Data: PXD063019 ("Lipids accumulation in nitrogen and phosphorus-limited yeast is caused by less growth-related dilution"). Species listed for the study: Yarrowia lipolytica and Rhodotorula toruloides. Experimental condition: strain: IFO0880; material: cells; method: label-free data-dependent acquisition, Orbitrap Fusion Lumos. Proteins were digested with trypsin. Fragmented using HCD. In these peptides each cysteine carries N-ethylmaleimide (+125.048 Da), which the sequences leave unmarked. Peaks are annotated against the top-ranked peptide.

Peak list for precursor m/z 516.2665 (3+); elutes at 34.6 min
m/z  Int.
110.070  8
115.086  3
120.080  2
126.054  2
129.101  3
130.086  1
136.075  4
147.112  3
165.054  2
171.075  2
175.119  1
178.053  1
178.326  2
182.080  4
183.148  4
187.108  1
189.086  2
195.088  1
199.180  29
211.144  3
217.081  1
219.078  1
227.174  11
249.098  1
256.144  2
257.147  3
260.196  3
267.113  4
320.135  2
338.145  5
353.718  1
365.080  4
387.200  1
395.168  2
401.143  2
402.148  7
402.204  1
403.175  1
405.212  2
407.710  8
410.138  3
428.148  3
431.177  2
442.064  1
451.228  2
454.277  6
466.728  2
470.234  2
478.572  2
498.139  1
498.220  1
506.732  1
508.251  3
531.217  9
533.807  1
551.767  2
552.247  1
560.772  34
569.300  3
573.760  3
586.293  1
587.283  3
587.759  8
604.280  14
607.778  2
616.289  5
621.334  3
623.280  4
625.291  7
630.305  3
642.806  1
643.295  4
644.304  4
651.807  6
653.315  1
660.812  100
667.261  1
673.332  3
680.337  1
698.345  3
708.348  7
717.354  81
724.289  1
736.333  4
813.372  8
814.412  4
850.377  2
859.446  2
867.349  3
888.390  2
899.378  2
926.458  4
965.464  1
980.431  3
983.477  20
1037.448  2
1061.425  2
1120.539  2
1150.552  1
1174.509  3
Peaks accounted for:
ion	m/z
y1 +K	147.112
y2 +I	260.196
y4 +GH	454.277
y5 +D	569.300
y6 +E	698.345
y7 +D	813.372
y8 +L	926.458
y9 +G	983.477
y10 +H	1120.539
y10^2+	560.772
y11^2+ +E	625.291
y12^2+ +A	660.812
y13^2+ +L	717.354
y13^3+	478.572
b2 +IL	227.174
b6	621.334
b12^2+	644.304
y1-H2O	129.101
y1-NH3	130.086
y6-H2O	680.337
y9-H2O	965.464
y10-H2O^2+	551.767
y11-H2O^2+	616.289
y12-H2O^2+	651.807
y13-H2O^2+	708.348
a2	199.180
int(HG)	195.088
int(AEH-H2O)	320.135
int(AEH)	338.145
int(AEHG)	395.168
int(LAEH)	451.228
imm. H	110.070
Best candidate: ILAEHGLDEDGHIK (firm, 99%)
Mods: none | Molecular formula: C67H107N19O23 | Error: -0.7 ppm | Share of listed intensity explained: 67% | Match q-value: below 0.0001 | Observed mass: 1545.778 Da